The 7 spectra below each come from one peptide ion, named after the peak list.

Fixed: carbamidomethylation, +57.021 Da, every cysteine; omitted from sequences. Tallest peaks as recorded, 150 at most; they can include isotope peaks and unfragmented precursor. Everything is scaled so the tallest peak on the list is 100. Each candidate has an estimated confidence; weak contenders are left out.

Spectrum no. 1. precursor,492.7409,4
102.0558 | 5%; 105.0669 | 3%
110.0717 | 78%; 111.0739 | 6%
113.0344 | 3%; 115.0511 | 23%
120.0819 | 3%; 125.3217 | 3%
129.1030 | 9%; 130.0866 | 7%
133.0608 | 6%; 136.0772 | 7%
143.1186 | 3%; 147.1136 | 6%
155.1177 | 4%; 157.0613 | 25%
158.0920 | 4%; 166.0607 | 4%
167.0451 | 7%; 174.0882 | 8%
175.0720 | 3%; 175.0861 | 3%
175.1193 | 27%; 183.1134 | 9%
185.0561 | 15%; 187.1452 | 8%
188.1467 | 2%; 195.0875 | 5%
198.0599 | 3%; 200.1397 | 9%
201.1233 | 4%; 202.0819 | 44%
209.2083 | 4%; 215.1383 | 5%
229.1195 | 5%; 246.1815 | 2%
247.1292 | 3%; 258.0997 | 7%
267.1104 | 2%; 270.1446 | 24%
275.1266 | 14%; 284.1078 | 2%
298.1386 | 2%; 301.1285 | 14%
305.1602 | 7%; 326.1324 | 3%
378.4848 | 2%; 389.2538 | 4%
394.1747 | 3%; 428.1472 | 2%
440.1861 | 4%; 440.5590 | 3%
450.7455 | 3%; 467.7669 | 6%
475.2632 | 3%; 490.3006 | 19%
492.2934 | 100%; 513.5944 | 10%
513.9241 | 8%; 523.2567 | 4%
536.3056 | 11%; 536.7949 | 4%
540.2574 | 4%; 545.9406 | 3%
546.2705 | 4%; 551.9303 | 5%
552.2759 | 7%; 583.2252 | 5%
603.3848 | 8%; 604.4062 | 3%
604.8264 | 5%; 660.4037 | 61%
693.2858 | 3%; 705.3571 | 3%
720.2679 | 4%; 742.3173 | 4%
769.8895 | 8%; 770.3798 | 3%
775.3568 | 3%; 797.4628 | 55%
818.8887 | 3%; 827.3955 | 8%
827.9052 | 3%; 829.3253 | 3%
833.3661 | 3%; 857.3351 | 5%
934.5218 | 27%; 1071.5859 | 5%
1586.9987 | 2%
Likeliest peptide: SNIDSNEHHHHGITTIR
Probability correct: 0.99
PTMs: none
Calculated mass: 1966.9358 Da
Precursor mass error: -0.7 ppm
Order taken from the database: S1-N2, S5-E7, T15-I16
Peaks accounted for:
- 102.0558: imm(E)
- 110.0717: imm(H)
- 111.0739: imm(H) M+1
- 158.0920: y1-NH3
- 174.0882: a2
- 175.1193: y1
- 185.0561: b2-NH3
- 187.1452: int(IT-CO)
- 188.1467: int(IT-CO) M+1
- 195.0875: int(HG)
- 201.1233: int(ID-CO)
- 202.0819: b2
- 215.1383: int(IT)
- 229.1195: int(ID)
- 247.1292: int(HH-CO)
- 267.1104: int(EH)
- 275.1266: int(HH)
- 298.1386: b3-NH3
- 389.2538: y3
- 440.1861: b8-H2O^2+
- 467.7669: y8^2+
- 490.3006: y4
- 513.5944: y13^3+
- 513.9241: y13^3+ M+1
- 536.3056: y9^2+
- 551.9303: y14^3+
- 603.3848: y5
- 604.8264: y10^2+
- 660.4037: y6
- 742.3173: b7-H2O
- 769.8895: y13^2+
- 797.4628: y7
- 818.8887: y14-NH3^2+
- 827.3955: y14^2+
- 934.5218: y8
- 1071.5859: y9

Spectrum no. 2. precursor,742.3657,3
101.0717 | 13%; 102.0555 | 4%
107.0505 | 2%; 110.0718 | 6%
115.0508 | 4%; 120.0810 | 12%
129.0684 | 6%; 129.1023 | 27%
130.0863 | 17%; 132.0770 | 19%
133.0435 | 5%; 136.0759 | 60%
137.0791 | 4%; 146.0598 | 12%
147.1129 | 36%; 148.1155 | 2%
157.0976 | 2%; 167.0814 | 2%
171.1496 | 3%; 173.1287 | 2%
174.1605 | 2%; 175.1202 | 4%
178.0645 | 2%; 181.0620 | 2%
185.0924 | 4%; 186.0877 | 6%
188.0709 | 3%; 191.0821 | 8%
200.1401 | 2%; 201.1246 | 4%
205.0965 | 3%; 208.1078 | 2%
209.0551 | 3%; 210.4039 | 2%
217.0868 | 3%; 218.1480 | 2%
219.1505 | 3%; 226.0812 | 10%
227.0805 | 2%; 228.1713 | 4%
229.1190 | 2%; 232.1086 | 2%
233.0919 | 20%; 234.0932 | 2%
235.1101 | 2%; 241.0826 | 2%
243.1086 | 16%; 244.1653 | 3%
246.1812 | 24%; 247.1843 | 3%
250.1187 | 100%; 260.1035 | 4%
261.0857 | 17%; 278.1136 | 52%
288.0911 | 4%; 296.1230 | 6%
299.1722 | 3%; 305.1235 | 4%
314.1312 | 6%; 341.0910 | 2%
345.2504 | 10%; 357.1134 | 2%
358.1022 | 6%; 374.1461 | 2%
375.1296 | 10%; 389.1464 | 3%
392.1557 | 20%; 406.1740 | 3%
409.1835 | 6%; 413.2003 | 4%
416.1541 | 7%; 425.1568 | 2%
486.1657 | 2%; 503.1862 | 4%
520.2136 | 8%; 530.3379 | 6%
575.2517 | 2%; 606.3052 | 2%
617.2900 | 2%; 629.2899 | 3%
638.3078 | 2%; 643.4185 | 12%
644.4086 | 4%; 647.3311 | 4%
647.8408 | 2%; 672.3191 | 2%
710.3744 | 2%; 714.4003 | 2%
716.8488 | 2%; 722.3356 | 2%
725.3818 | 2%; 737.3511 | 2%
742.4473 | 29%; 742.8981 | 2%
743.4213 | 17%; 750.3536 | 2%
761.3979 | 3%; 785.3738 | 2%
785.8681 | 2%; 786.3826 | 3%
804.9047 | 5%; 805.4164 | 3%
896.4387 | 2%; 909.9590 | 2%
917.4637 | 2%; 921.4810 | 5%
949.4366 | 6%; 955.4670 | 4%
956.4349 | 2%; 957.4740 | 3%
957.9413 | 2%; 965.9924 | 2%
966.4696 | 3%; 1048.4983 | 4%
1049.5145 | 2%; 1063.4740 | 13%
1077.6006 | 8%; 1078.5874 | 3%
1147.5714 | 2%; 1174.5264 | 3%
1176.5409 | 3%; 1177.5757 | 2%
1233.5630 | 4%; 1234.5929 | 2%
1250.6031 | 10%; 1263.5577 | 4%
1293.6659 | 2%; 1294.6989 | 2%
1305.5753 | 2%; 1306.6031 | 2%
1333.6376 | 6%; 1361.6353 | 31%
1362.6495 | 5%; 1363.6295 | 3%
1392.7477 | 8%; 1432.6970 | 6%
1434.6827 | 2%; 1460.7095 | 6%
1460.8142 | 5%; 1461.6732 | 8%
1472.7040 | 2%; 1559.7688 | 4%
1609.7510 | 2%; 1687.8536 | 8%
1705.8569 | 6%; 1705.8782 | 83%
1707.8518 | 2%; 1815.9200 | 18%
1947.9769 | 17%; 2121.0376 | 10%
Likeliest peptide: NYNQPSEVTDRYDLGQVVK
Probability correct: 0.99
PTMs: none
Calculated mass: 2224.0760 Da
Precursor mass error: -0.3 ppm
Order taken from the database: N1-Y2, T9-D10, R11-D13, L14-Q16
Peaks accounted for:
- 101.0717: imm(Q)
- 102.0555: imm(E)
- 129.1023: y1-H2O
- 130.0863: y1-NH3
- 136.0759: imm(Y)
- 137.0791: imm(Y) M+1
- 147.1129: y1
- 148.1155: y1 M+1
- 157.0976: int(PS-CO)
- 167.0814: int(PS-H2O)
- 173.1287: y3^2+
- 185.0924: int(PS)
- 186.0877: int(GQ)
- 201.1246: int(VT)
- 228.1713: y2-H2O
- 229.1190: int(EV)
- 243.1086: int(NQ)
- 246.1812: y2
- 247.1843: y2 M+1
- 250.1187: a2
- 260.1035: b2-H2O
- 261.0857: b2-NH3
- 278.1136: b2
- 299.1722: int(LGQ)
- 345.2504: y3
- 374.1461: b3-H2O
- 375.1296: b3-NH3
- 392.1557: b3
- 406.1740: int(YNQ)
- 413.2003: int(PSEV)
- 503.1862: b4-NH3
- 520.2136: b4
- 643.4185: y6
- 761.3979: y13^2+
- 804.9047: y14^2+
- 917.4637: y16^2+
- 1077.6006: y9
- 1293.6659: y11
- 1392.7477: y12
- 1687.8536: y15-H2O
- 1705.8782: y15
- 1815.9200: y16-H2O
- 1947.9769: y17

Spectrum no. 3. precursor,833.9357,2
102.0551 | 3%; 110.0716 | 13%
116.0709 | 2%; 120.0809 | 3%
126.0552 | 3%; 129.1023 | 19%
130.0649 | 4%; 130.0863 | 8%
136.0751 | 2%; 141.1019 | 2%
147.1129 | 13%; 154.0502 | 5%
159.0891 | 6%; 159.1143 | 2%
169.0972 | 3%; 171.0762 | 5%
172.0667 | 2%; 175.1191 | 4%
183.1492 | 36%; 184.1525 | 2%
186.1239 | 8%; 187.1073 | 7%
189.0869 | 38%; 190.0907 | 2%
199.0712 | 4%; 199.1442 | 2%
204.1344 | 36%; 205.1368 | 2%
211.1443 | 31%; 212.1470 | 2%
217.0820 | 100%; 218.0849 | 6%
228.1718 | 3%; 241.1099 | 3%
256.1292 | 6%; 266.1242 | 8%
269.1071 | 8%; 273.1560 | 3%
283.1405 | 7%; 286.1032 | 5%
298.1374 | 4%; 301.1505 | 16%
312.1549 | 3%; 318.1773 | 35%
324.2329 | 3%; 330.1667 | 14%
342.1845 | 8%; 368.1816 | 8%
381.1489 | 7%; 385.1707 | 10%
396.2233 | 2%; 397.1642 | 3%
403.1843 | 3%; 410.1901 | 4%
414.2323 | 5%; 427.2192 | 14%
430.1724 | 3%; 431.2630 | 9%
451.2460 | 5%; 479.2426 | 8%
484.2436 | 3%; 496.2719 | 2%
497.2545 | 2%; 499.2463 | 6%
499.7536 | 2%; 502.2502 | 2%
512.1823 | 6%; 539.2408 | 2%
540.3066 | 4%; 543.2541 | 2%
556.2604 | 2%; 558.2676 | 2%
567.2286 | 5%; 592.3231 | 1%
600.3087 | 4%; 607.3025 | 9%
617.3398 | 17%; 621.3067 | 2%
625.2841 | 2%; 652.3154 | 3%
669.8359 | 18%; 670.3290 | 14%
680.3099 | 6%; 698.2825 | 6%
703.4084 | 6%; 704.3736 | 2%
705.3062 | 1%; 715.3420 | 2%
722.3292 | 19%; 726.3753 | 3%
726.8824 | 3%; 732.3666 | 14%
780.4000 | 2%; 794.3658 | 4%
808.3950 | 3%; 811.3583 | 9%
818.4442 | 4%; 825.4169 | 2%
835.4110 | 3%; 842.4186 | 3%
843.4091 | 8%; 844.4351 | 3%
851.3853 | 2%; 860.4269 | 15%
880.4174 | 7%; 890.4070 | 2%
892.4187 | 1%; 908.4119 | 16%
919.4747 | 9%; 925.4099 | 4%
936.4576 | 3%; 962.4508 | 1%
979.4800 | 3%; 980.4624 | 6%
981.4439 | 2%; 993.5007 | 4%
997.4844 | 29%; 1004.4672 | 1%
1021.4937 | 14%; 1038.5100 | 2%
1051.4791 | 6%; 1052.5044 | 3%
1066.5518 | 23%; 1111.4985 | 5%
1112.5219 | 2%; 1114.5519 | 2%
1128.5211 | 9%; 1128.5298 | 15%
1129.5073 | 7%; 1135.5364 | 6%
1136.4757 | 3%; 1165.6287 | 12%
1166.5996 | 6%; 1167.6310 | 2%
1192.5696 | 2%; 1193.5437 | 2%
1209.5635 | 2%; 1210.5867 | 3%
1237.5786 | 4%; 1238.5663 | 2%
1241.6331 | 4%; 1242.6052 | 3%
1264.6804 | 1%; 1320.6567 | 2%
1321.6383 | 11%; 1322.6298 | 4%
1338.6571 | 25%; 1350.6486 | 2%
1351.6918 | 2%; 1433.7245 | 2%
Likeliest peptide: VSESVVFTDTNSILR
Probability correct: 0.90
PTMs: none
Calculated mass: 1665.8574 Da
Precursor mass error: -0.3 ppm
Order taken from the database: V1-S2, E3-S4, T10-L14
Peaks accounted for:
- 102.0551: imm(E)
- 120.0809: imm(F)
- 159.1143: a2
- 169.0972: b2-H2O
- 175.1191: y1
- 187.1073: b2
- 298.1374: b3-H2O
- 385.1707: b4-H2O
- 403.1843: b4
- 451.2460: y8-H2O^2+
- 484.2436: b5-H2O
- 502.2502: b5
- 703.4084: y6
- 732.3666: y13-NH3^2+
- 818.4442: y7
- 825.4169: precursor-NH3^2+
- 919.4747: y8
- 1066.5518: y9
- 1165.6287: y10
- 1264.6804: y11

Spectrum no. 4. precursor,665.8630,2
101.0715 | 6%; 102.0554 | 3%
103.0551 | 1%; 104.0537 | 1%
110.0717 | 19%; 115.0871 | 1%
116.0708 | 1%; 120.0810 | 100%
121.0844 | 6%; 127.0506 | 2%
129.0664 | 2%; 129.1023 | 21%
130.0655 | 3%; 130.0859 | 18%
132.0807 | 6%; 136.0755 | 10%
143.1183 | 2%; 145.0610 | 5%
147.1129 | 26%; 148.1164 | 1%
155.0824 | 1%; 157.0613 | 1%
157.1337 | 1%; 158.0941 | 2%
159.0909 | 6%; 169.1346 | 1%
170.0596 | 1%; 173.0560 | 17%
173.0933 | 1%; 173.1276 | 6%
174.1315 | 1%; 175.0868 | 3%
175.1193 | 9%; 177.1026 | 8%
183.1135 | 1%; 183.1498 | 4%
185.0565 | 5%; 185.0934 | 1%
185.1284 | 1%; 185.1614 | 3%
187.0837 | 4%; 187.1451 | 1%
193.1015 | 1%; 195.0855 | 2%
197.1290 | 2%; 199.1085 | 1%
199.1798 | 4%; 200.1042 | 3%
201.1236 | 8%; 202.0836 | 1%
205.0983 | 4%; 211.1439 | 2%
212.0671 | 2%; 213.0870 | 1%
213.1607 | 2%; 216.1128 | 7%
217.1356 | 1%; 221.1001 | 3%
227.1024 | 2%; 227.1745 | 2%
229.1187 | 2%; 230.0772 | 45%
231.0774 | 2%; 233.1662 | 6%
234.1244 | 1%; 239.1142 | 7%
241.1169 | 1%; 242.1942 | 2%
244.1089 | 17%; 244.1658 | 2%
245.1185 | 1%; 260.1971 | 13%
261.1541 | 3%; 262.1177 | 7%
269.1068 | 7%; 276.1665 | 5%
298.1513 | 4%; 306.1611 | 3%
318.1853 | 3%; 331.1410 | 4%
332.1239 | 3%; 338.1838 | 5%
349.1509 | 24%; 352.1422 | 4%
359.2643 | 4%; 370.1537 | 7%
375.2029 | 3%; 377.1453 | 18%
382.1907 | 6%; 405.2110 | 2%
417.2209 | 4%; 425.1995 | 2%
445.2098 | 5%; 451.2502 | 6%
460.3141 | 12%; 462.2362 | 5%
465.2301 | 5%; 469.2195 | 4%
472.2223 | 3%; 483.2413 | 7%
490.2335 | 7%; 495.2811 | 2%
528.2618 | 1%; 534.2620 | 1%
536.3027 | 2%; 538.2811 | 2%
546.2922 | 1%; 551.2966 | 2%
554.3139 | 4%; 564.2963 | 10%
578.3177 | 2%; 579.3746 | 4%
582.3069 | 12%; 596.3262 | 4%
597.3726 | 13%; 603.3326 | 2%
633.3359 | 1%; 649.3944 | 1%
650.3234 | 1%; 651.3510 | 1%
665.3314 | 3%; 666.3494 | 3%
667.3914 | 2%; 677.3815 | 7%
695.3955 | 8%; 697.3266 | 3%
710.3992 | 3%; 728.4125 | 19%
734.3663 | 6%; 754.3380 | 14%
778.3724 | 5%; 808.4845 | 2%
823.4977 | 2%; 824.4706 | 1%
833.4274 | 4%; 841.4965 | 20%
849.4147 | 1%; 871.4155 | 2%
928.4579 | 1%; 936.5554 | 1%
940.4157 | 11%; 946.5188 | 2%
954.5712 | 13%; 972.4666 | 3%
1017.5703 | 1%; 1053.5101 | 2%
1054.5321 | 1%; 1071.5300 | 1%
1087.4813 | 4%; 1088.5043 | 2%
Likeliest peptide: DGGFLLMHTVLK
Probability correct: 0.99
PTMs: none
Calculated mass: 1329.7115 Da
Precursor mass error: -0.0 ppm
Order taken from the database: D1-G2
Peaks accounted for:
- 104.0537: imm(M)
- 110.0717: imm(H)
- 120.0810: imm(F)
- 121.0844: imm(F) M+1
- 129.1023: y1-H2O
- 130.0859: y1-NH3
- 145.0610: a2
- 147.1129: y1
- 148.1164: y1 M+1
- 173.0560: b2
- 173.1276: int(TV-CO)
- 174.1315: int(TV-CO) M+1
- 177.1026: int(GF-CO)
- 183.1135: int(TV-H2O)
- 199.1798: int(LL-CO)
- 201.1236: int(TV)
- 202.0836: a3
- 205.0983: int(GF)
- 212.0671: b3-H2O
- 213.1607: int(VL)
- 227.1745: int(LL)
- 230.0772: b3
- 239.1142: int(HT)
- 260.1971: y2
- 262.1177: int(GGF)
- 269.1068: int(MH)
- 338.1838: int(HTV)
- 349.1509: a4
- 352.1422: int(MHT-H2O)
- 359.2643: y3
- 370.1537: int(MHT)
- 375.2029: int(GGFL)
- 377.1453: b4
- 382.1907: int(LMH)
- 460.3141: y4
- 462.2362: a5
- 469.2195: int(MHTV)
- 472.2223: b5-H2O
- 483.2413: int(LMHT)
- 490.2335: b5
- 597.3726: y5
- 710.3992: y6-H2O
- 728.4125: y6
- 824.4706: y7-NH3
- 841.4965: y7
- 871.4155: b8
- 972.4666: b9
- 1053.5101: b10-H2O
- 1071.5300: b10

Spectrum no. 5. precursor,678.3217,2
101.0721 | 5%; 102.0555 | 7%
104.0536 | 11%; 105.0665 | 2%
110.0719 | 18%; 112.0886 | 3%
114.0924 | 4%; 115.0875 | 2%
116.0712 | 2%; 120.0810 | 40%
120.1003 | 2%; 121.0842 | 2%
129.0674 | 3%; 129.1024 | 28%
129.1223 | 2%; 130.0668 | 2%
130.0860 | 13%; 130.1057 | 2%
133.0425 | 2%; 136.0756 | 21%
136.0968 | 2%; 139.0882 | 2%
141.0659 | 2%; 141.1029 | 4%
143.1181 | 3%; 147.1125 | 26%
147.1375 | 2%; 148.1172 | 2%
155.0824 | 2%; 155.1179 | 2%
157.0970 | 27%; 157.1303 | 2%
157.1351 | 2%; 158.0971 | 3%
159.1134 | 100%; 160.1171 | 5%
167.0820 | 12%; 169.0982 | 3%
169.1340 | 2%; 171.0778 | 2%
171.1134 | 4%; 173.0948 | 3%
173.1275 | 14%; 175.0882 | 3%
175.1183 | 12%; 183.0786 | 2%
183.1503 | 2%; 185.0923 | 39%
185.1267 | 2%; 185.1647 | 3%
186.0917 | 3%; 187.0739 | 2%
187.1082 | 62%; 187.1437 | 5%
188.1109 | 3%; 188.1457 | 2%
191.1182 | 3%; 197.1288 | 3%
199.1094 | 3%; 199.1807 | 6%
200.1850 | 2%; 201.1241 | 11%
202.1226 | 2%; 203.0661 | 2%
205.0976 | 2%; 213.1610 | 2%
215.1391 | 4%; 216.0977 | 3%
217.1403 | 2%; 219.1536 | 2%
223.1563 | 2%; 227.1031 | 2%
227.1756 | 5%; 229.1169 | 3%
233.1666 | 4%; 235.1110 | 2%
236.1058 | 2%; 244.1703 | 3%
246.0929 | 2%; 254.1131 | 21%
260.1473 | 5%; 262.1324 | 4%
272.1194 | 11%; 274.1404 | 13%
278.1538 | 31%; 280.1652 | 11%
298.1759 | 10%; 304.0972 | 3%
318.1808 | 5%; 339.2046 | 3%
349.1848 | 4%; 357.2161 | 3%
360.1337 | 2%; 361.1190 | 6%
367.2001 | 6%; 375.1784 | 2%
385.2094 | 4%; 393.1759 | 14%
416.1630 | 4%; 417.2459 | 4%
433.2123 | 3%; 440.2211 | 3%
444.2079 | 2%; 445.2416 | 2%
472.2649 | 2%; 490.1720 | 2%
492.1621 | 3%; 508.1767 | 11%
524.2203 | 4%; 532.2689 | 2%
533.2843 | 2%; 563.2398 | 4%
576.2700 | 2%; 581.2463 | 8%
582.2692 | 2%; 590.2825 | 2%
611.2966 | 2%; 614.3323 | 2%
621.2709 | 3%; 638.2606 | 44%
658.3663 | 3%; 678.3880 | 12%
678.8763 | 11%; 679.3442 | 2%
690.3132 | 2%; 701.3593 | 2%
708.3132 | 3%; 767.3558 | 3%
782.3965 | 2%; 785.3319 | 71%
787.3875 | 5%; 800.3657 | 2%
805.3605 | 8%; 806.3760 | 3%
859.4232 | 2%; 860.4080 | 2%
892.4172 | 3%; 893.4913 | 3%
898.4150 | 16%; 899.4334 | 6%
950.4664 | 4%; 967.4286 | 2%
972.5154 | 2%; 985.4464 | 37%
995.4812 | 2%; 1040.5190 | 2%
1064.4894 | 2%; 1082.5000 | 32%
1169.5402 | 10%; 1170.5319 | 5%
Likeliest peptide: SVSPSIFGGMDMK
Probability correct: 0.99
PTMs: none
Calculated mass: 1354.6261 Da
Precursor mass error: +2.0 ppm
Order taken from the database: S1-V2
Peaks accounted for:
- 104.0536: imm(M)
- 120.0810: imm(F)
- 121.0842: imm(F) M+1
- 129.1024: y1-H2O
- 130.0860: y1-NH3
- 147.1125: y1
- 148.1172: y1 M+1
- 157.0970: int(SP-CO)
- 159.1134: a2
- 160.1171: a2 M+1
- 167.0820: int(SP-H2O)
- 169.0982: b2-H2O
- 173.1275: int(SI-CO)
- 185.0923: int(SP)
- 187.1082: b2
- 188.1109: b2 M+1
- 201.1241: int(SI)
- 205.0976: int(FG)
- 246.0929: int(GGM)
- 274.1404: b3
- 278.1538: y2
- 280.1652: int(PSI-H2O)
- 298.1759: int(PSI)
- 304.0972: int(GMD)
- 318.1808: int(IFG)
- 361.1190: int(GGMD)
- 385.2094: int(SPSI)
- 393.1759: y3
- 440.2211: b5-H2O
- 445.2416: int(PSIF)
- 524.2203: y4
- 563.2398: y5-H2O
- 576.2700: y11-H2O^2+
- 581.2463: y5
- 638.2606: y6
- 785.3319: y7
- 898.4150: y8
- 967.4286: y9-H2O
- 985.4464: y9
- 1064.4894: y10-H2O
- 1082.5000: y10
- 1169.5402: y11

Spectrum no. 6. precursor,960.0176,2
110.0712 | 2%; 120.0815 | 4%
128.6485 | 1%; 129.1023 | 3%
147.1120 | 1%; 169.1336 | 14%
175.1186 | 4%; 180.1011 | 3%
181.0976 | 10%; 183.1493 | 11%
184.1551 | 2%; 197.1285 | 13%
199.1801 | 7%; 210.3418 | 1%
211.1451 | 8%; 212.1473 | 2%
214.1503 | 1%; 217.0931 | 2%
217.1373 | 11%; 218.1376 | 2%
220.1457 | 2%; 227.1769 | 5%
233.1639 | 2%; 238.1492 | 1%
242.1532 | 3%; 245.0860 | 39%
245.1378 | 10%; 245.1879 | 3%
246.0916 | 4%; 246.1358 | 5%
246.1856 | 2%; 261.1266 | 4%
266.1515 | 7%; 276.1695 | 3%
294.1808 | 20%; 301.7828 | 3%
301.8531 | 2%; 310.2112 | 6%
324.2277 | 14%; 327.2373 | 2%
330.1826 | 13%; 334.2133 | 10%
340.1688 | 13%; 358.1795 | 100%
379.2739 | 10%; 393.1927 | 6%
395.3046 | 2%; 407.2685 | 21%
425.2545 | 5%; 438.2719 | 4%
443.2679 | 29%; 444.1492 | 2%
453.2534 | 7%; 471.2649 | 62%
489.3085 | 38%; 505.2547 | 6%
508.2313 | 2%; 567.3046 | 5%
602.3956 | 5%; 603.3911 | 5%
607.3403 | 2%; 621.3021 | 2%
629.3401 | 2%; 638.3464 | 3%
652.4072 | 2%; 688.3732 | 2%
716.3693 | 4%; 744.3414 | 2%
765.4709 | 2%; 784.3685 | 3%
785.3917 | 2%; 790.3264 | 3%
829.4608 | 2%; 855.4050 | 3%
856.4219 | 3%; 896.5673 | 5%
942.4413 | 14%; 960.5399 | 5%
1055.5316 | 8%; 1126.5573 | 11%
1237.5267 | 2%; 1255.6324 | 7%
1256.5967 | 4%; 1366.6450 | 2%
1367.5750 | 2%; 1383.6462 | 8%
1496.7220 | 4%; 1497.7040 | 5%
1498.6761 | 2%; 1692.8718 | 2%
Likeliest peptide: LLPVLQEALSAYLDSMR
Probability correct: 0.90
PTMs: none
Calculated mass: 1918.0234 Da
Precursor mass error: -1.4 ppm
Order taken from the database: Q6-E7, L13-D14, S15-M16
Peaks accounted for:
- 175.1186: y1
- 199.1801: a2
- 227.1769: b2
- 324.2277: b3
- 393.1927: y3
- 621.3021: y5
- 784.3685: y6
- 855.4050: y7
- 942.4413: y8
- 1055.5316: y9
- 1126.5573: y10
- 1366.6450: y12-NH3
- 1383.6462: y12
- 1496.7220: y13
- 1692.8718: y15

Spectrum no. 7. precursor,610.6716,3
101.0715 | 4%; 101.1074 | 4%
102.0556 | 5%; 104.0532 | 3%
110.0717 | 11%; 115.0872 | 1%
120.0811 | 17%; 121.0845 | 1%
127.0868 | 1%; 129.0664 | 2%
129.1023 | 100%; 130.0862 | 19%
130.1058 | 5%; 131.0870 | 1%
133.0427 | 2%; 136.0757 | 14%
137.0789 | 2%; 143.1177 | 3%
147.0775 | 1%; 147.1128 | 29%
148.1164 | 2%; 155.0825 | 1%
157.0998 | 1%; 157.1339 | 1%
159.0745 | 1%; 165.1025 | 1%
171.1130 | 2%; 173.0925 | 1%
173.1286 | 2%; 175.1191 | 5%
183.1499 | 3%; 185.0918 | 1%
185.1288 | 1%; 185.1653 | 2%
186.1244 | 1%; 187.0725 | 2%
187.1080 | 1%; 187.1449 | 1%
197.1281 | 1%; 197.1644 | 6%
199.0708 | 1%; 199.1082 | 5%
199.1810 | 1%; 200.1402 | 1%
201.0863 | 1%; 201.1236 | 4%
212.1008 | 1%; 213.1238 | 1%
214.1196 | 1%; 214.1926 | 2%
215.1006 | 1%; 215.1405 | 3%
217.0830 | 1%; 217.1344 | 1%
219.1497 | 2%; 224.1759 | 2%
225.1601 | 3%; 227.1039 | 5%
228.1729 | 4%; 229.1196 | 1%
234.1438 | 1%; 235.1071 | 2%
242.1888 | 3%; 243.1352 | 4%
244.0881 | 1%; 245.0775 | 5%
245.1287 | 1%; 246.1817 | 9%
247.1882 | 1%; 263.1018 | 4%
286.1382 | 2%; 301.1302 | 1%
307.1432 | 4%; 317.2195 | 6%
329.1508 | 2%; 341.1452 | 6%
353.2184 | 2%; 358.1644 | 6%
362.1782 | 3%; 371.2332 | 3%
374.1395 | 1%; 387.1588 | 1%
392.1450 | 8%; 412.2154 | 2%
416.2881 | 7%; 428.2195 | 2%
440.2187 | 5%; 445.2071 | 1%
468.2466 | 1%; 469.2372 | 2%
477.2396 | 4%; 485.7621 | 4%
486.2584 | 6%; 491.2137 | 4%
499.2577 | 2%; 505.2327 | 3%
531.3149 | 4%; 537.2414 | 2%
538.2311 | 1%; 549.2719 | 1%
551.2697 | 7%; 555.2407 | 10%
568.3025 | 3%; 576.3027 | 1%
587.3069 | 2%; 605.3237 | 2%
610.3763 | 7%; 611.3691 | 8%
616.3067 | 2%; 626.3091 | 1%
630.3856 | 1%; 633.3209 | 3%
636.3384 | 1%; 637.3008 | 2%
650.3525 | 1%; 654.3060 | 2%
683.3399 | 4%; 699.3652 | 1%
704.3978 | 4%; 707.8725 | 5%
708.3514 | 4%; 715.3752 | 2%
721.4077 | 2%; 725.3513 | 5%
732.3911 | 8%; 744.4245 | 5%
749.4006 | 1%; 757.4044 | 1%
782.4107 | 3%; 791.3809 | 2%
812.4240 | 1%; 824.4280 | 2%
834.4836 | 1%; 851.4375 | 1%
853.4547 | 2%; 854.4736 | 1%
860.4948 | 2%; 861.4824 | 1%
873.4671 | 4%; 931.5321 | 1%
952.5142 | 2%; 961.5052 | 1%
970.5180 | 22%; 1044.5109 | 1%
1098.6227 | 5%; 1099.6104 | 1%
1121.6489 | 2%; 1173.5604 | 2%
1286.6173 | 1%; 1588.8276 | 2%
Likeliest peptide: KLEDFVKPENVDVAVK
Probability correct: 0.99
PTMs: none
Calculated mass: 1828.9935 Da
Precursor mass error: -0.3 ppm
Order taken from the database: K1-L2
Peaks accounted for:
- 101.1074: a1
- 102.0556: imm(E)
- 120.0811: imm(F)
- 121.0845: imm(F) M+1
- 129.1023: y1-H2O
- 130.0862: y1-NH3
- 130.1058: y1-H2O M+1
- 147.1128: y1
- 148.1164: y1 M+1
- 214.1926: a2
- 224.1759: b2-H2O
- 225.1601: b2-NH3
- 228.1729: y2-H2O
- 242.1888: b2
- 246.1817: y2
- 286.1382: int(DVA)
- 317.2195: y3
- 341.1452: int(PEN)
- 353.2184: b3-H2O
- 358.1644: int(LED)
- 371.2332: b3
- 392.1450: int(EDF)
- 416.2881: y4
- 440.2187: int(PENV)
- 468.2466: b4-H2O
- 469.2372: b4-NH3
- 485.7621: y9^2+
- 486.2584: b4
- 491.2137: int(EDFV)
- 505.2327: int(LEDF)
- 531.3149: y5
- 555.2407: int(PENVD)
- 616.3067: b5-NH3
- 630.3856: y6
- 633.3209: b5
- 650.3525: b11^2+
- 699.3652: b12-NH3^2+
- 704.3978: a6
- 707.8725: b12^2+
- 715.3752: b6-NH3
- 732.3911: b6
- 744.4245: y7
- 757.4044: b13^2+
- 860.4948: b7
- 873.4671: y8
- 952.5142: y9-H2O
- 970.5180: y9
- 1098.6227: y10
- 1588.8276: y14

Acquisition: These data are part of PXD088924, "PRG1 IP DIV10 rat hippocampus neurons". The sample was taken from Rattus norvegicus. Digestion: trypsin. MS/MS acquired on Q Exactive HF-X. The peak lists were processed by MaxQuant, which moves fragments of known charge to their 1+ m/z.